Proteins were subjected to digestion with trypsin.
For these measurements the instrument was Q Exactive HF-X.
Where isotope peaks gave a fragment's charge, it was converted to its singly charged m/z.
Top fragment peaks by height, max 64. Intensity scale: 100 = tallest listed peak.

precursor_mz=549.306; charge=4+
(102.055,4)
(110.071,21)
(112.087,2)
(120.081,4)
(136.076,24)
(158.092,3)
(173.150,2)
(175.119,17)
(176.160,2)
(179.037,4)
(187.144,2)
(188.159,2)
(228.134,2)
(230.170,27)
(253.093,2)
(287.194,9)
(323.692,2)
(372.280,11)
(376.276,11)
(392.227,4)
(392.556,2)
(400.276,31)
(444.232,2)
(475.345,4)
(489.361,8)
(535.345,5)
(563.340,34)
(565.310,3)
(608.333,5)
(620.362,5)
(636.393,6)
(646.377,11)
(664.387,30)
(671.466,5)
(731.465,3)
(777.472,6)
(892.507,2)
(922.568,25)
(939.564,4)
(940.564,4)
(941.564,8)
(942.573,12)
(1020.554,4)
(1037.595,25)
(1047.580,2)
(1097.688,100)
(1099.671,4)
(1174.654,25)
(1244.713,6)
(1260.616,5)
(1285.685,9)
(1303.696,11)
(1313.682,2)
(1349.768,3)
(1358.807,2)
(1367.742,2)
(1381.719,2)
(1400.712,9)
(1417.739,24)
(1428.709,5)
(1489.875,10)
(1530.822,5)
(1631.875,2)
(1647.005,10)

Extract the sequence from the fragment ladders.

Converting the precursor at m/z 549.306 (4+) to neutral mass gives 2193.195 Da.

Starting from water plus a proton (19.018), the y series reads from the C-terminus:
y1 175.119: +156.101 = R
y? 565.310: +390.191 = an unresolved gap
y? 922.568: +357.258 = K(+229.16)
y? 1037.595: +115.027 = D
y? 1174.654: +137.059 = H
y? 1303.696: +129.042 = E
y? 1417.739: +114.043 = N
y? 1530.822: +113.083 = L/I
y? 1631.875: +101.053 = T
Interval from the last y ion to the full peptide (MH+): 562.33 = a gap that fits F + W, after taking off the terminal +229.16 (order open)

The b series goes from the N-terminus, and its starting value is a proton (1.007):
b1 287.194: +286.187 = G with the terminal +229.16
b2 400.276: +113.082 = L/I
b3 563.340: +163.064 = Y
b4 664.387: +101.047 = T
b5 777.472: +113.085 = L/I
b7 1020.554: +243.082 = a gap that fits D + Q, or E + N, or G + W (order open)

Result: [+229.1629]-GLYTLNEHDK[+229.1629][390.191 Da]R, incomplete where a mass is shown. I and L are not distinguished.

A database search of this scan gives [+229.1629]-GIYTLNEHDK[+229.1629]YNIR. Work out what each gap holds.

YNI weighs 390.190, for the gap of 390.191.
Calculated mass 2193.195 Da; observed 2193.195 Da.

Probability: 99%
Fragment assignments:
175.119 y1 +R
565.310 y4 +YNI
922.568 y5 +K[+229.1629]
1037.595 y6 +D
1174.654 y7 +H
392.227 y7³⁺
1303.696 y8 +E
1417.739 y9 +N
1530.822 y10 +L
1631.875 y11 +T
287.194 b1 +[+229.1629]-G
400.276 b2 +I
563.340 b3 +Y
664.387 b4 +T
777.472 b5 +L
1020.554 b7 +NE
158.092 y1-NH3
1285.685 y8-H2O
1400.712 y9-NH3
646.377 b4-H2O
372.280 a2
535.345 a3
636.393 a4
228.134 internal LN
253.093 internal HD
102.055 imm E
110.071 imm H
112.087 imm R-NH3
136.076 imm Y
230.170 intact tag